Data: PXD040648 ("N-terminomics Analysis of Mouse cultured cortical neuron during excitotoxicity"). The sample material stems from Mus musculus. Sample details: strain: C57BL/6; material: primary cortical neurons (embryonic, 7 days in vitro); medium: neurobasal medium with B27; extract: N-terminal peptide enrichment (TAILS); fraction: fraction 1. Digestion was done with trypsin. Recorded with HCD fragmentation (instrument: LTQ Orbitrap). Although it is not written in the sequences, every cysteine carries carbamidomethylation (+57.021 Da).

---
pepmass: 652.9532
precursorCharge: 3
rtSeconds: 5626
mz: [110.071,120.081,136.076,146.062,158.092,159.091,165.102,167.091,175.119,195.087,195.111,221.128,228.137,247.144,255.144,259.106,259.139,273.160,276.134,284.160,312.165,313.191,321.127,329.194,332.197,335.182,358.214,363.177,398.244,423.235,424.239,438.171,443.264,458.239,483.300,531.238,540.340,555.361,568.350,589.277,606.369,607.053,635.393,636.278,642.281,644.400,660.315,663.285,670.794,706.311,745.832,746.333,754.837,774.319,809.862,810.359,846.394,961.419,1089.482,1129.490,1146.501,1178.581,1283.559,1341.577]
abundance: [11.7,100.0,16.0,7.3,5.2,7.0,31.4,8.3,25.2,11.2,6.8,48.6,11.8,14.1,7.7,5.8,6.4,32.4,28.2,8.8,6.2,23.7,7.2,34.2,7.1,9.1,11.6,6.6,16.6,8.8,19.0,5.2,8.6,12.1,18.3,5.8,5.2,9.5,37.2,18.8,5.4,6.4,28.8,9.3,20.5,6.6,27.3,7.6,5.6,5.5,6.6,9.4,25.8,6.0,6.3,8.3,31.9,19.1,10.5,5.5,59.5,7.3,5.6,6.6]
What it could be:
- [Acetyl]-MFQPAGHGQDWAMEGPR | secure
Mods: acetylation on the N-terminus
Formula: C85H121N25O25S2
Error: -1.5 ppm
Share of listed intensity explained: 58%
Cleavages seen: 14 of 16
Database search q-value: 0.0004
Taxon: Mus musculus
Precursor neutral mass: 1955.838 Da
Order not shown by the fragments: M1-F2, G15-P16
Fragment annotation: 175.12 (y1) | 329.19 (y3) | 165.10 (y3++) | 458.24 (y4) | 589.28 (y5) | 660.32 (y6) | 846.39 (y7) | 961.42 (y8) | 1089.48 (y9) | 1146.50 (y10) | 1283.56 (y11) | 642.28 (y11++) | 670.79 (y12++) | 706.31 (y13++) | 754.84 (y14++) | 321.13 (b2) | 158.09 (y1-NH3) | 255.14 (y2-NH3) | 312.17 (y3-NH3) | 745.83 (y14-H2O++) | 746.33 (y14-NH3++) | 809.86 (y15-H2O++) | 810.36 (y15-NH3++) | 146.06 (a1) | 167.09 (int(GH-CO)) | 195.09 (int(GH)) | 276.13 (int(FQ)) | 363.18 (int(PAGH)) | 438.17 (int(HGQD)) | 110.07 (imm. H) | 120.08 (imm. F) | 159.09 (imm. W)